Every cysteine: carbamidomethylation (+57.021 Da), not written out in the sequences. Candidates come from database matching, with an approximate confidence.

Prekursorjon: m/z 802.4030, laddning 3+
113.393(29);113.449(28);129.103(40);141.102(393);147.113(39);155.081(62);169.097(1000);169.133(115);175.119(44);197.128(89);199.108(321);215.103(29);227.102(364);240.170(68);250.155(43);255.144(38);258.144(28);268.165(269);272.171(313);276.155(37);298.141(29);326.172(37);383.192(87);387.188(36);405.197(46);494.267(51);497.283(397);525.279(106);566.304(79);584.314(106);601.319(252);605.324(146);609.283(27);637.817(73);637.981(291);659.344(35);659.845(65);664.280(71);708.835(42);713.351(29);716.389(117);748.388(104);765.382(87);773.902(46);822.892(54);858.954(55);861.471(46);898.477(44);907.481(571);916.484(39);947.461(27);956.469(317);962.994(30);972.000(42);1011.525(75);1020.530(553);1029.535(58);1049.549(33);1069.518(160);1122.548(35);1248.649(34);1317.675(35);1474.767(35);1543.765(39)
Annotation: b2 at 169.10 | y17-98^2+ at 907.48 | y19-98^2+ at 1020.53 | y4 at 497.28 | a2 at 141.10 | internal PE at 227.10 | internal PE-28 at 199.11 | y17^2+ at 956.47 | y2 at 272.17 | b3 at 268.17 | y19^2+ at 1069.52 | y13-98^2+ at 716.39 | internal PV-28 at 169.13 | y5 at 584.31 | y9^2+ at 525.28 | internal PV at 197.13 | internal PGLD at 383.19 | y13^2+ at 765.38 | y5-18 at 566.30 | a3 at 240.17 | y12-98^2+ at 659.85 | internal PG at 155.08 | y16-98^2+ at 858.95 | y14^2+ at 822.89 | y14-98^2+ at 773.90 | y1 at 175.12 | b3-18 at 250.16 | y18-98^2+ at 972.00 | y12^2+ at 708.84 | y2-17 at 255.14 | internal VPE at 326.17 | y9 at 1049.55 | y19^3+ at 713.35 | y17-18^2+ at 947.46
Proposed peptide: APVPEPGLDLSLS[+79.9663]PRPDSPQPR
Match confidence: fair, 65%
Other possibilities: APVPEPGLDLS[+79.9663]LSPRPDSPQPR (speculative, 30%)
Protein match: Protein phosphatase 1 regulatory subunit 35 (PPP1R35, Q8TAP8) | Location: 35-56 | Neutral mass: 2404.187 Da

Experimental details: Species of origin: Homo sapiens. The sample: health: multiple myeloma; strain: AMO-1; extract: phosphopeptide enrichment (Fe3+-IMAC). Peptides were produced with trypsin as the protease. Recorded with HCD fragmentation (instrument: Q Exactive Plus).